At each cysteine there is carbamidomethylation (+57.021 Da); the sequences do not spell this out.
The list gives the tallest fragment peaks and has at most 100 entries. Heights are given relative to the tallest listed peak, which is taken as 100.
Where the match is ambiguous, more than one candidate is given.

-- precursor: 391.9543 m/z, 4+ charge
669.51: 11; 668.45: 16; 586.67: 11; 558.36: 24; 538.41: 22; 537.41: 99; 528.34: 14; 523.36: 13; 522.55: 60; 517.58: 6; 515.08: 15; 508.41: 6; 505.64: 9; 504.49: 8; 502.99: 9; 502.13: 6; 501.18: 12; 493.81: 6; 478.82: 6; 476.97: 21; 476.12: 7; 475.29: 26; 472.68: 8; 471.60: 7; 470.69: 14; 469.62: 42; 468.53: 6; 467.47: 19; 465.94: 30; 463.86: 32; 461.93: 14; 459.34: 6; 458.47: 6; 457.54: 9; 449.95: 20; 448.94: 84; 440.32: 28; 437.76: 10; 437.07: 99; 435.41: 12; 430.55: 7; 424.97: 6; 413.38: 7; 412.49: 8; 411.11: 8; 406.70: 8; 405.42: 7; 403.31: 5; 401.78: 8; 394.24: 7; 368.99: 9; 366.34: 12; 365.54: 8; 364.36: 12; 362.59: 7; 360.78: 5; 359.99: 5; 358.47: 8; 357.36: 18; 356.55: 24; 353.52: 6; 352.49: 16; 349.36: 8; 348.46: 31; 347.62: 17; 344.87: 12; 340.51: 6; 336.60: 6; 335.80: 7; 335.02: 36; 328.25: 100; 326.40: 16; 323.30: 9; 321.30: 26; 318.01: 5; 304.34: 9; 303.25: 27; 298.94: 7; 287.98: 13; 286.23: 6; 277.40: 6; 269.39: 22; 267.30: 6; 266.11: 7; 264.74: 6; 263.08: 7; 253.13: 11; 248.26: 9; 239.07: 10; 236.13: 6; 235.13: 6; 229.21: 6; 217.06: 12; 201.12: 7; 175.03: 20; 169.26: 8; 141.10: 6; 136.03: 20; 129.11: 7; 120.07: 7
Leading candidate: [Formyl]-LDHKFDLMYAKR
Match confidence: moderate
Next best: n/a
What each peak is:
imm. F 120.07
imm. Y 136.03
y1 175.03
a2 229.21
y2 303.25
y5 2+ or b5 2+ 335.02
b3 394.24
y10 3+ 437.07
y7 2+ 448.94
b8 2+ 515.08
y8 2+ 522.55
y4 537.41
y4 M+1 538.41
y9 2+ 586.67
y5 668.45

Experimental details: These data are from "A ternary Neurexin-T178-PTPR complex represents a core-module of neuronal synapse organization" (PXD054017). Species in the dataset: Mus musculus and Rattus norvegicus. Experimental condition: material: brain membrane fraction; treatment: affinity purification with anti-RTN4R; method: Orbitrap Elite, CID top10. Proteins were digested with trypsin. Fragment m/z values are accurate only to about 0.5.